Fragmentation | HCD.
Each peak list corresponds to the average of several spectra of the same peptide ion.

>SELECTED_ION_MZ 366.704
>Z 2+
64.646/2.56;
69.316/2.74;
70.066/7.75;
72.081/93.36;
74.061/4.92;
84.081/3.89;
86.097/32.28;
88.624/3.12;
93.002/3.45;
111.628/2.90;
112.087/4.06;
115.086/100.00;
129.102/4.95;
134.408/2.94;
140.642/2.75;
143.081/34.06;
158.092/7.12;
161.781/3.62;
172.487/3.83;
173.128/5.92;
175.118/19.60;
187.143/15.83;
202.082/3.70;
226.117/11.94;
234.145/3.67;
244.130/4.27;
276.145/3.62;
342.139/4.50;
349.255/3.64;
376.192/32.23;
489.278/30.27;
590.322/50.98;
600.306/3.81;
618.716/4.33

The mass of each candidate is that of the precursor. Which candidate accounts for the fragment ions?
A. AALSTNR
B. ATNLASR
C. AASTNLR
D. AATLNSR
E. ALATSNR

D = AATLNSR. A count of matched b and y ions gives 3 for A, 1 for B, 3 for C, 6 for D and 2 for E.

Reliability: 98%
Fragment ions:
ion	m/z
immonium T	74.061
immonium L/I	86.097
immonium R-NH3	112.087
a2	115.086
b2	143.081
y1-NH3	158.092
y1	175.118
internal NS	202.082
b3-H2O	226.117
b3	244.130
y3	376.192
y4	489.278
y5	590.322